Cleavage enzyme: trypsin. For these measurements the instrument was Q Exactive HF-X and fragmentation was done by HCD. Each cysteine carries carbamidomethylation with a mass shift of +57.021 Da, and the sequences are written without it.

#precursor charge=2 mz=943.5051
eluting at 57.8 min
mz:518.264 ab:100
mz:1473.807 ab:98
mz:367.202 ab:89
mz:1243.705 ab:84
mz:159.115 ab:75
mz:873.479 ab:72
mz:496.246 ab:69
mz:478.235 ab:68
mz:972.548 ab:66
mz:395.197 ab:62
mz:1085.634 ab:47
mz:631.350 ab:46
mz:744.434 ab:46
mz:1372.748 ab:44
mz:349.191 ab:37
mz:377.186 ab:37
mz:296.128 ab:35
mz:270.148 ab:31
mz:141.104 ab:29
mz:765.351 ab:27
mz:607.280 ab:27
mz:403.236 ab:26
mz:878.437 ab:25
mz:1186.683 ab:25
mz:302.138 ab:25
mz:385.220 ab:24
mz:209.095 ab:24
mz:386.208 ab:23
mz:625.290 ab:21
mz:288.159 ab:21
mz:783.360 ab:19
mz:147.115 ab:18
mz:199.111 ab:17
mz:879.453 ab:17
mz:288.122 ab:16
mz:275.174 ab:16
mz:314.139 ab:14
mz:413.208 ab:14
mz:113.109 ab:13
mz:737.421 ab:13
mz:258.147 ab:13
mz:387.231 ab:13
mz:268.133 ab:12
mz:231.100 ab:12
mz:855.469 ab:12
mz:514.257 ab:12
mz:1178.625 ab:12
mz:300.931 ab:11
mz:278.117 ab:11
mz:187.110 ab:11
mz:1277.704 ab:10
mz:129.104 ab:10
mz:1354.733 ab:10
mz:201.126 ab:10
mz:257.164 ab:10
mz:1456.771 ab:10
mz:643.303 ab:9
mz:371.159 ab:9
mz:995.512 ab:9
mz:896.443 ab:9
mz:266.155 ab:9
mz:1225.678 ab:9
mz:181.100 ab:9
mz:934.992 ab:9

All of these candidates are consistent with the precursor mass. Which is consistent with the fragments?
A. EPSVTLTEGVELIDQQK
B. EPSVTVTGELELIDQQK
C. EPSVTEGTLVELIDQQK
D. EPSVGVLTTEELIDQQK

C fits best. Matching b and y ions: 13 for A, 12 for B, 17 for C and 10 for D.

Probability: 99%
Peak assignments: y1 at 147.115, y2 at 275.174, y3 at 403.236, y4 at 518.264, y5 at 631.350, y6 at 744.434, y7 at 873.479, y8 at 972.548, y9 at 1085.634, y10 at 1186.683, y11 at 1243.705, y12 at 1372.748, y13 at 1473.807, b3 at 314.139, b4 at 413.208, b5 at 514.257, b6 at 643.303, y1-H2O at 129.104, y2-H2O at 257.164, y2-NH3 at 258.147, y3-NH3 at 386.208, y7-H2O at 855.469, y12-H2O at 1354.733, y13-NH3 at 1456.771, b2-H2O at 209.095, b3-H2O at 296.128, b4-H2O at 395.197, b5-H2O at 496.246, b6-H2O at 625.290, b8-H2O at 783.360, b9-H2O at 896.443, b10-H2O at 995.512, a2 at 199.111, precursor-NH3²⁺ at 934.992, int(SV-CO) at 159.115, int(SV) at 187.110, int(VT) at 201.126, int(TE) at 231.100, int(SVT-H2O) at 270.148, int(TEG) at 288.122, int(SVT) at 288.159